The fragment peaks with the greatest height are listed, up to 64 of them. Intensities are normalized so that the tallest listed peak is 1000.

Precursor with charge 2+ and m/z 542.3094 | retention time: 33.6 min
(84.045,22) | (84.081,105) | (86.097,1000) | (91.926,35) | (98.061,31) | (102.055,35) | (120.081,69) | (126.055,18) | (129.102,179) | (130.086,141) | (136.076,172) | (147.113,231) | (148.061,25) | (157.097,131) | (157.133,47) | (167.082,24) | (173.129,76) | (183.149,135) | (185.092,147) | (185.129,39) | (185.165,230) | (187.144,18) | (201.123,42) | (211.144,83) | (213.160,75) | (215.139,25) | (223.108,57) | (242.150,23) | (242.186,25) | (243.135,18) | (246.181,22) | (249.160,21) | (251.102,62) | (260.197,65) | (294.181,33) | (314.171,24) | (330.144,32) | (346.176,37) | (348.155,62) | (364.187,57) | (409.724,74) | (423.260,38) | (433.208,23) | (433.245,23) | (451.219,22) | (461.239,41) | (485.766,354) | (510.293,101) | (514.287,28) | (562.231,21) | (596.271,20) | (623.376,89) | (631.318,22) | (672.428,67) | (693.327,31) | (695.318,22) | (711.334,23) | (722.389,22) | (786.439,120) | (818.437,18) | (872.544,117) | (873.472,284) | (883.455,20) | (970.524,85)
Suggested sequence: LPSYLSYLK
Confidence in the match: almost certain
Competing matches: nothing close
Elemental formula: C53H82N10O14
Calculated monoisotopic mass: 1082.6012 Da
Mass error: +2.8 ppm
Matched intensity: 76%
Bond coverage: 8 of 8
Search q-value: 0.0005
Peaks accounted for: 84.08 Imm-K-NH3 | 86.10 Imm-L/I | 129.10 y1-H2O | 130.09 y1-NH3 | 136.08 Imm-Y | 147.11 y1 | 157.10 internal PS-CO | 167.08 internal PS-H2O | 173.13 internal LS-CO | 183.15 a2 | 185.09 internal PS | 201.12 internal LS | 211.14 b2 | 223.11 internal SY-CO | 242.19 y2-H2O | 251.10 internal SY | 260.20 y2 | 330.14 internal PSY-H2O | 346.18 internal SYL-H2O | 348.16 internal PSY | 364.19 internal SYL | 423.26 y3 | 433.25 a4 | 451.22 internal SYLS | 461.24 b4 | 485.77 y8++ | 510.29 y4 | 623.38 y5 | 711.33 internal PSYLSY | 786.44 y6 | 873.47 y7 | 970.52 y8

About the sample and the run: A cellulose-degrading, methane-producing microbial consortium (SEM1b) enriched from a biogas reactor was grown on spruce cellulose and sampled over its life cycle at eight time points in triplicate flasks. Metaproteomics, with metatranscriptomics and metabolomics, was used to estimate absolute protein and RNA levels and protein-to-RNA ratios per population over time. Conditions of this sample: organism: SEM1b microbial consortium (Ruminiclostridium thermocellum, Coprothermobacter proteolyticus, Methanothermobacter thermautotrophicus and others); material: cells from culture; medium: spruce cellulose medium; time: 13 h. Protein cleavage by trypsin. Acquisition details: instrument Q Exactive, fragmentation HCD.